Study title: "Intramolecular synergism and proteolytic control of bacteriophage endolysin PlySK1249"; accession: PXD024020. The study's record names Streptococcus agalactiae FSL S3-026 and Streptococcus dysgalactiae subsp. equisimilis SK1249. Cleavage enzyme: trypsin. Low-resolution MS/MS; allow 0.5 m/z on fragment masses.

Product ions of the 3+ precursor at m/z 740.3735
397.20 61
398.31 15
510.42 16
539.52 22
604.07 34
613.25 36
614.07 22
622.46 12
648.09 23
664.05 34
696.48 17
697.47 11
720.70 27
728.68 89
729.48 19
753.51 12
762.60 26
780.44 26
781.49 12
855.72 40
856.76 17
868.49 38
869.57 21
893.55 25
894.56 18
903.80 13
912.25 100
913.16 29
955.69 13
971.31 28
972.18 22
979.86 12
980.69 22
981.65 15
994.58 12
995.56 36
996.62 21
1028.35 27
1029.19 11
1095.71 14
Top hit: IFYDQILTTEGNQWLSYK
Assignment confidence: confident
Other candidates: none close
Chemical formula: C104H151N23O31
Theoretical neutral mass: 2218.0946 Da
Share of listed intensity explained: 59%
Peak identities:
- 397.20: y3
- 510.42: y4
- 696.48: y5
- 995.56: y8
- 664.05: y11(2+)
- 720.70: y12(2+)
- 780.44: b6
- 893.55: b7
- 994.58: b8
- 1095.71: b9
- 762.60: b13(2+)
- 855.72: b14(2+)
- 912.25: b15(2+)
- 955.69: b16(2+)
- 539.52: b9-H2O(2+)
- 604.07: b10-H2O(2+)
- 753.51: b13-H2O(2+)
- 613.25: y10(2+) or b10(2+)
- 398.31: y3+i
- 781.49: b6+i
- 894.56: b7+i
- 996.62: y8+i